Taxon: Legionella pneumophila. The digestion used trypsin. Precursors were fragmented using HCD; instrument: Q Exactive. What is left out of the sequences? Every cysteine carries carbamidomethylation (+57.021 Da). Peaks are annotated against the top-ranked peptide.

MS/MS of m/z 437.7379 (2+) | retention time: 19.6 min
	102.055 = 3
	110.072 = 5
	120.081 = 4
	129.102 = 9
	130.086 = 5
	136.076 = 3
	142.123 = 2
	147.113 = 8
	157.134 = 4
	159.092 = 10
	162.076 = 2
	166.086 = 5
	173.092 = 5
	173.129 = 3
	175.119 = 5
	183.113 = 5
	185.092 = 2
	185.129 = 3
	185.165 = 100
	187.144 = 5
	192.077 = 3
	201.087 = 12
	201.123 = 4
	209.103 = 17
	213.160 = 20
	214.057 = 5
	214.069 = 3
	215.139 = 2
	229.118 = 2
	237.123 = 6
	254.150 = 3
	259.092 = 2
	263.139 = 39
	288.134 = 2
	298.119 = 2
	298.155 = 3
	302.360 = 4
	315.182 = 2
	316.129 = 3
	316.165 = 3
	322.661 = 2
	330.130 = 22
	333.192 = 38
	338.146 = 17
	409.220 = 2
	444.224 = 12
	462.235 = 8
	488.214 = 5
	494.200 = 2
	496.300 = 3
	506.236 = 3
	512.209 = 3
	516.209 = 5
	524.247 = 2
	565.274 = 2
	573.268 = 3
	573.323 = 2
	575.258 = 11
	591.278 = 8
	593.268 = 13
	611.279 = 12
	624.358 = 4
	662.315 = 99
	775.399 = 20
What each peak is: y1 147.11, y2 333.19, y3 462.24, y4 591.28, y5 662.32, y6 775.40, b2 213.16, y1-H2O 129.10, y1-NH3 130.09, y2-H2O 315.18, y2-NH3 316.17, y3-H2O 444.22, y4-H2O 573.27, a2 185.17, internal IA-CO 157.13, internal AE-CO 173.09, internal IA 185.13, internal AE 201.09, internal EE 259.09, internal EW-CO 288.13, internal EW-H2O 298.12, internal EW 316.13, internal AEE 330.13, internal AEEW 516.21, imm. E 102.06, imm. W 159.09
Interpretation: VIAEEWK - near certain
Mods: none
Chemical formula: C41H63N9O12
Monoisotopic mass: 873.4596 Da
Mass error: +1.9 ppm
Cleavages seen: 6 of 6
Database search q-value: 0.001
Taxon: Legionella pneumophila